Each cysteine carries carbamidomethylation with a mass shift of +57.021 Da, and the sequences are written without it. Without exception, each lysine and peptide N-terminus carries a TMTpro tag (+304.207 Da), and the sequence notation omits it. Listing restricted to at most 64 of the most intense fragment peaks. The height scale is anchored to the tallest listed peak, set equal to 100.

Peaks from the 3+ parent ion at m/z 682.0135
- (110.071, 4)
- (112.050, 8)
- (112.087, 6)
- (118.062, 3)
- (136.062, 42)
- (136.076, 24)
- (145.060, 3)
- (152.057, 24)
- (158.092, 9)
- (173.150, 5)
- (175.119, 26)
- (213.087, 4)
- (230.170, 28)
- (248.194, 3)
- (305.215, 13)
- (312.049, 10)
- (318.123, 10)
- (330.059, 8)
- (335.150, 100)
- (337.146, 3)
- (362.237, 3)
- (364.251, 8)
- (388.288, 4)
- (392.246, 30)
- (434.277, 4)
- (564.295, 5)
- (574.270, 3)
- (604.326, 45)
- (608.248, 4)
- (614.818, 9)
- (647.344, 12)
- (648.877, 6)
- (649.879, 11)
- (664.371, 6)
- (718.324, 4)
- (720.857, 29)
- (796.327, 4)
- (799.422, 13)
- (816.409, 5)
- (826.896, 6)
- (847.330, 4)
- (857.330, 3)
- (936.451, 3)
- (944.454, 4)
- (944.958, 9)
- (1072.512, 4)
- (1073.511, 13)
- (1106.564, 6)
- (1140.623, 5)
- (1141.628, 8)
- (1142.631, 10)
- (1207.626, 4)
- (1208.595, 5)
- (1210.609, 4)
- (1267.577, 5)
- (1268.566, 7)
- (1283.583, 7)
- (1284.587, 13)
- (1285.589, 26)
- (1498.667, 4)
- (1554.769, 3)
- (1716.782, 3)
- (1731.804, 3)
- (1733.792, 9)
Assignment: SPDPDKSTGTDCR - 0.99
Molecular formula: C71[13C]14H140N20[15N]4O31S; Monoisotopic mass: 2043.0188 Da; Precursor mass error: -0.1 ppm; Intensity explained: 44%; Cleavages seen: 7 of 12; Source protein: Terminal uridylyltransferase 4 (TUT4, Q5TAX3); Organism: Homo sapiens
Fragment ions:
- 335.15: y2
- 604.33: b3
- 392.25: b1
- 720.86: y10++
- 175.12: y1
- 305.22: cleaved tag
- 318.12: y2-NH3
- 614.82: y8++
- 158.09: y1-NH3
- 364.25: a1
- 112.09: imm(R-NH3)
- 826.90: y12++
- 816.41: b5
- 1210.61: y8-H2O
- 608.25: y5
- 213.09: internal-PD
- 796.33: y7

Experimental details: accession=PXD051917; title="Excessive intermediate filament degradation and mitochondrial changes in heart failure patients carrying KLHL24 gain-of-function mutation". Organism of origin: Homo sapiens. Peptides were produced with trypsin as the protease. MS instrument: Orbitrap Exploris 480 | fragmentation: HCD.